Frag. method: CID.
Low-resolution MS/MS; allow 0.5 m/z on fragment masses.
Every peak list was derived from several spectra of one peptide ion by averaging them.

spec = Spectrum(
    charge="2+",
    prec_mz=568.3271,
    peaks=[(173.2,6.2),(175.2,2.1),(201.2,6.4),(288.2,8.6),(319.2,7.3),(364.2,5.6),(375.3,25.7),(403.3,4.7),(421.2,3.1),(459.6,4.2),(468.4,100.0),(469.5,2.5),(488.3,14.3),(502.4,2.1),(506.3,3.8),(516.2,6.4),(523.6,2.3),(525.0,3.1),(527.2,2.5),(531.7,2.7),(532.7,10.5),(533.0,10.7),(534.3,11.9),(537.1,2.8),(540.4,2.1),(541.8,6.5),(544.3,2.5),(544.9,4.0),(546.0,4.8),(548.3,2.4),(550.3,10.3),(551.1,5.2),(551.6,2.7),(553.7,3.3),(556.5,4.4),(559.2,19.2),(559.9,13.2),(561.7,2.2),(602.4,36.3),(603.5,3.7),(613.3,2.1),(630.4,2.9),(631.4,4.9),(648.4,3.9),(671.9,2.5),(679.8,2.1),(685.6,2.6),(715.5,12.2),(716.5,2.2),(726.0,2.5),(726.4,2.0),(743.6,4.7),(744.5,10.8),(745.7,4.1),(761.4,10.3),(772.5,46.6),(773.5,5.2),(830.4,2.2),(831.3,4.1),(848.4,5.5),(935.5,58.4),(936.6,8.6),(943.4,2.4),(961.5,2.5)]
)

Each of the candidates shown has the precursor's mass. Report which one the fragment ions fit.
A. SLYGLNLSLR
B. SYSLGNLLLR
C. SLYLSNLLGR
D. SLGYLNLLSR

Candidate A. For the b and y ions, the match counts are 18 for A, 6 for B, 8 for C and 14 for D.

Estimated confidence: 99%
What each peak is: 175.2: y_1 | 288.2: y_2 | 375.3: y_3 | 488.3: y_4 | 602.4: y_5 | 715.5: y_6 | 772.5: y_7 | 935.5: y_8 | 468.4: y_8²⁺ | 201.2: b_2 | 364.2: b_3 | 421.2: b_4 | 534.3: b_5 | 648.4: b_6 | 761.4: b_7 | 848.4: b_8 | 961.5: b_9 | 403.3: b_4-H2O | 630.4: b_6-H2O | 631.4: b_6-NH3 | 744.5: b_7-NH3 | 830.4: b_8-H2O | 173.2: a_2 | 506.3: a_5 | 559.2: p-H2O²⁺ | 603.5: y_5 isotope | 716.5: y_6 isotope | 773.5: y_7 isotope | 936.6: y_8 isotope